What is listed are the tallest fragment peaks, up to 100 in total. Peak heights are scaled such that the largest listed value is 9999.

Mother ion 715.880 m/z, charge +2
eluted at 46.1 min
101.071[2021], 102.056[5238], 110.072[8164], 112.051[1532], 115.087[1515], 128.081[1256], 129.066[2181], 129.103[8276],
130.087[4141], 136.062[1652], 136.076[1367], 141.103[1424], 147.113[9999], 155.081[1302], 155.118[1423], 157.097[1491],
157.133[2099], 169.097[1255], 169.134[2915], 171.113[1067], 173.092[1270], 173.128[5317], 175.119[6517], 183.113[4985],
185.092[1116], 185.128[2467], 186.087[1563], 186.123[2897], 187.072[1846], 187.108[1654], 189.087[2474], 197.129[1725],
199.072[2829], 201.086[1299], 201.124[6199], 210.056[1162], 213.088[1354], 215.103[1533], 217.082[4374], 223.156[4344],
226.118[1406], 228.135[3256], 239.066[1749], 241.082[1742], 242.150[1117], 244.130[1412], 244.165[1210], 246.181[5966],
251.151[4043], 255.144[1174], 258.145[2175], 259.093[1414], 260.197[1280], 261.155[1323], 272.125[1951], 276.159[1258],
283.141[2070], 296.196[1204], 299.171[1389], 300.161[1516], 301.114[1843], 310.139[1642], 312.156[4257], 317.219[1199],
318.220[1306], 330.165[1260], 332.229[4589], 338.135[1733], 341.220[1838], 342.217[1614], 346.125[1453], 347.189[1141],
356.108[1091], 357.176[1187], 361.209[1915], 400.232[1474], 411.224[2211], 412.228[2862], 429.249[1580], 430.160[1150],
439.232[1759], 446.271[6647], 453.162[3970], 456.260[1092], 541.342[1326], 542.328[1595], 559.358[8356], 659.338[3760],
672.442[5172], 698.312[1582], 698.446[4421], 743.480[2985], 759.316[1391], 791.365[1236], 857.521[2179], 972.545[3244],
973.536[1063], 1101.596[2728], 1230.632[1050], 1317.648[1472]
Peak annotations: y1 +K (147.113), y2 +K[Carbamidomethyl] (332.229), y3 +N (446.271), y4 +L (559.358), y5 +I (672.442), y6 +A (743.480), y7 +N (857.521), y8 +D (972.545), y9 +E (1101.596), y10 +E (1230.632), y11++ +S (659.338), b2 +LS (201.124), b3 +E (330.165), b7 (759.316), y1-H2O (129.103), y1-NH3 (130.087), y3-NH3 (429.249), y4-H2O (541.342), y4-NH3 (542.328), b2-H2O (183.113), b3-H2O (312.156), a2 (173.128), internal-NAI (299.171), internal-DNA (301.114), internal-ILN (341.220), internal-SEE (346.125), internal-EDNA (430.160), imm E (102.056)
Hits:
1) LSEEDNAILNK[Carbamidomethyl]K (prob. 0.90)
Theoretical neutral mass: 1429.7413 Da | Bonds covered: 11 of 11 | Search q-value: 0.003 | Order not fixed by the main ion series: none

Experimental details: Organisms in this study: Caenorhabditis elegans and Homo sapiens. For digestion, trypsin was used. Acquisition details: instrument Q Exactive HF, fragmentation HCD.